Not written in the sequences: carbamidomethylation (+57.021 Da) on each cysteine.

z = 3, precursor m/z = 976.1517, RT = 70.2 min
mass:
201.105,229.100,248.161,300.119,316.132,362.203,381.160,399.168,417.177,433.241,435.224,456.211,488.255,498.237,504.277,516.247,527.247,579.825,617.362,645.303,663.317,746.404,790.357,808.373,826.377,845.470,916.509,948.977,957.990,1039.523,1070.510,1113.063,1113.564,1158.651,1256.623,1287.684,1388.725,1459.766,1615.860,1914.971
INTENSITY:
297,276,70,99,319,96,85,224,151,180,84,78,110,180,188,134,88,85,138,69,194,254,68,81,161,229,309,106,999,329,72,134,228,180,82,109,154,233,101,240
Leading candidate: SVPMSTVFYPSDGVATEK(+114.04)AVELAANTK
Probability: 0.98
Alternatives: none
Mods: a diglycine remnant of ubiquitin on K18
Molecular formula: C128H204N32O44S
Theoretical neutral mass: 2925.4430 Da
Mass error: -3.3 ppm
Explained intensity: 85%
Cleavages seen: 17 of 26
Protein match: Transketolase (Tkt, P40142)
Taxon: Mus musculus
Precursor neutral mass: 2925.433 Da
Order not fixed by the main ion series: S1-M4, S5-V7, P10-D12, G13-V14, T26-K27
Peaks accounted for:
- 201.105: int(PM-CO)
- 229.100: int(PM)
- 248.161: y2
- 300.119: int(PSD)
- 316.132: int(PMS)
- 362.203: y3
- 417.177: int(PMST)
- 433.241: y4
- 435.224: int(STVF)
- 456.211: int(PSDGV)
- 504.277: y5
- 516.247: int(PMSTV)
- 527.247: int(PSDGVA)
- 579.825: y10++
- 617.362: y6
- 663.317: int(PMSTVF)
- 746.404: y7
- 845.470: y8
- 916.509: y9
- 948.977: y18-H2O++
- 957.990: y18++
- 1039.523: y19++
- 1113.063: y20++
- 1113.564: y20++ isotope
- 1158.651: y10
- 1256.623: y23++
- 1287.684: y11
- 1388.725: y12
- 1459.766: y13
- 1615.860: y15
- 1914.971: y18

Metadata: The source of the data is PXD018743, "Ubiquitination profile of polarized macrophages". The sample was prepared from Mus musculus. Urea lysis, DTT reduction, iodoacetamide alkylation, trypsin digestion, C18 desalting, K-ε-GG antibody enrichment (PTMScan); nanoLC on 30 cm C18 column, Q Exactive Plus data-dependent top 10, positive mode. Conditions of this sample: material: macrophages; treatment: lipopolysaccharide; extract: K-ε-GG ubiquitin remnant peptide enrichment. Digestion was done with trypsin. Fragmentation by HCD.